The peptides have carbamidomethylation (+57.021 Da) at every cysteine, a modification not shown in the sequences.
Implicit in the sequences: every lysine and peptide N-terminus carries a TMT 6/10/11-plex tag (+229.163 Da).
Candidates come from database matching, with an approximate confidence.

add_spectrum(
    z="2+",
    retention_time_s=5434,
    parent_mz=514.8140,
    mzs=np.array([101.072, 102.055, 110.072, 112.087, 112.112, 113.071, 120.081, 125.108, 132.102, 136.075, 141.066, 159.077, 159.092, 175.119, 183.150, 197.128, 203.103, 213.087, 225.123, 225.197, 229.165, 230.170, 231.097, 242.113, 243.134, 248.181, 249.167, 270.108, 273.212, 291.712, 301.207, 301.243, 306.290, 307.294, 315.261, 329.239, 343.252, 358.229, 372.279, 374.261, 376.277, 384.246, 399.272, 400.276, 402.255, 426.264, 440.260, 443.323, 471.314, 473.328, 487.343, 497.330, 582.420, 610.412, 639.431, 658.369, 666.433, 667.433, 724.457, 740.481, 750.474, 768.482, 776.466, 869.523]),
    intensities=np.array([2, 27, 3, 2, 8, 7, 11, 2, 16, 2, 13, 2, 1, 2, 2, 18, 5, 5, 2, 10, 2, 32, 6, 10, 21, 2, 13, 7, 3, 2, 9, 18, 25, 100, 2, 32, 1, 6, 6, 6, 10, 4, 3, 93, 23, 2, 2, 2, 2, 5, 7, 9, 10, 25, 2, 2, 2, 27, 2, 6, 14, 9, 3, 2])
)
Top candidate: VAPLGTEL
Chance of being right: 99%
Chemical formula: C44[13C]4H82N9[15N]O14 | Error: +1.7 ppm | Bond coverage: 7 of 7 | Taxon: Felis catus | Precursor neutral mass: 1027.613 Da
Fragment matches:
102.055: immonium E
132.102: y1
230.170: tag ion
243.134: y2-H2O
301.243: a1
329.239: b1
372.279: a2
400.276: b2
497.330: b3
582.420: a4
610.412: b4
667.433: b5
750.474: b6-H2O
768.482: b6

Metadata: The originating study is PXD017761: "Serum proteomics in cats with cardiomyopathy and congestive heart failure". The sample analysed here came from Felis catus. enzyme=trypsin. Run on Q Exactive.